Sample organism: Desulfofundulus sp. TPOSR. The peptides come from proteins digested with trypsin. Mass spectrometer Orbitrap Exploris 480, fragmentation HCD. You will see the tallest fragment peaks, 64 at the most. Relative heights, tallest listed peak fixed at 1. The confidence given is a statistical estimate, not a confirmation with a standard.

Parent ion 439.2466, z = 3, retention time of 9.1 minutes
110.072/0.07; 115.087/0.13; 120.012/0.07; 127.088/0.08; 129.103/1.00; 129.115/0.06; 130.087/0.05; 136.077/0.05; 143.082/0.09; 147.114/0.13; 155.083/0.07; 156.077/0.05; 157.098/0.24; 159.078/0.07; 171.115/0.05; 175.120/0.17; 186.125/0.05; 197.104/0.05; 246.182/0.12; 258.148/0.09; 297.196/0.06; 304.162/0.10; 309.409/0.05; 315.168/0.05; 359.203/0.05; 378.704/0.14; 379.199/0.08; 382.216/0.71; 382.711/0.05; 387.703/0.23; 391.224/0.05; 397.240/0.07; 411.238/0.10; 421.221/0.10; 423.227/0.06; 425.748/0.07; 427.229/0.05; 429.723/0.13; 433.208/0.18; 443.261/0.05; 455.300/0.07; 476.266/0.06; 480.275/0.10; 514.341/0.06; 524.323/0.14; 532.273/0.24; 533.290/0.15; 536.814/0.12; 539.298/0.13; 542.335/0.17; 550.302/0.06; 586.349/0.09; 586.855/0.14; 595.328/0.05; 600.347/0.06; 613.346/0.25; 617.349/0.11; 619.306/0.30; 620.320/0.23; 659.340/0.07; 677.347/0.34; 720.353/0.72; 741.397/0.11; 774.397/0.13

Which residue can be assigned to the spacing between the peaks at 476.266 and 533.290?
The step is 57.024; glycine (G) has residue mass 57.021 and matches it.

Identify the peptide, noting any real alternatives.
KVAVGSPGSGTEVK (confident)

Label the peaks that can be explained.
y1 147.114, y2 246.182, y4 476.266, y5 533.290, y6 620.320, y7 677.347, y8 774.397, y8++ 387.703, b5 455.300, b6 542.335, y1-H2O 129.103, y1-NH3 130.087, y5-H2O++ 258.148, y7-H2O 659.340, y8-H2O++ 378.704, b6-H2O 524.323, int AVGS 315.168

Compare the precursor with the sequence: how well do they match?
The calculated m/z is 439.2454, so the error is +2.8 ppm.

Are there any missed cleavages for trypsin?
After K1; 1 in total.

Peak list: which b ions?
b5 and b6.

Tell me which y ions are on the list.
y1, y2, y4, y5, y6, y7 and y8.